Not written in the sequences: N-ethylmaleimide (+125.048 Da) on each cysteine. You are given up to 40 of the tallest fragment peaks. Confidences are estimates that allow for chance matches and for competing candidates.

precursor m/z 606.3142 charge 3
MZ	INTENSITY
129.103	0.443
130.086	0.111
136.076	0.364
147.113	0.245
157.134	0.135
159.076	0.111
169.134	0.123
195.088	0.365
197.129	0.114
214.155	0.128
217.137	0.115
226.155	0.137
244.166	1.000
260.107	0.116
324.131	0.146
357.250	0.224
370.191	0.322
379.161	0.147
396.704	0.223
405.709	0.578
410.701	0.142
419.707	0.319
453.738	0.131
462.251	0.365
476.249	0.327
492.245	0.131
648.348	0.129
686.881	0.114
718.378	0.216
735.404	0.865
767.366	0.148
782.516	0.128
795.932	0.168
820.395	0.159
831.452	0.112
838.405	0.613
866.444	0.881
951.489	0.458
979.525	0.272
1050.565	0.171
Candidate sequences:
  GHEKDSLALMQSYLPK | 99%
Modified residues: none | Molecular formula: C80H129N21O25S | Calculated mass: 1815.9189 Da | Precursor mass error: +1.0 ppm | Backbone bonds with an ion: 9 of 15 | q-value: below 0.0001 | Taxon: Drosophila melanogaster | Precursor neutral mass: 1815.921 Da
Annotation: y1-H2O at 129.10, y1-NH3 at 130.09, imm Y at 136.08, y1 at 147.11, b2 at 195.09, y2-H2O at 226.16, y2 at 244.17, internal-MQ at 260.11, b3 at 324.13, y3 at 357.25, internal-QSY at 379.16, b8-H2O(2+) at 410.70, b8(2+) at 419.71, b9(2+) at 476.25, internal-QSYL at 492.25, y6-NH3 at 718.38, y6 at 735.40, b7 at 767.37, b8-H2O at 820.40, b8 at 838.41, y7 at 866.44, b9 at 951.49, y8 at 979.53, y9 at 1050.57

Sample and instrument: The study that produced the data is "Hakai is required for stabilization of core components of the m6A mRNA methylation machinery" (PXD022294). The material is from Drosophila melanogaster. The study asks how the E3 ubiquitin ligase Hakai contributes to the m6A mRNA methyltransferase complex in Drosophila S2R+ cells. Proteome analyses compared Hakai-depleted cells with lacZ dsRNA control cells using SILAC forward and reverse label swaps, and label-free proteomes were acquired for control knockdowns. Enzyme used for proteolysis: trypsin. Instrument: Q Exactive Plus, HCD.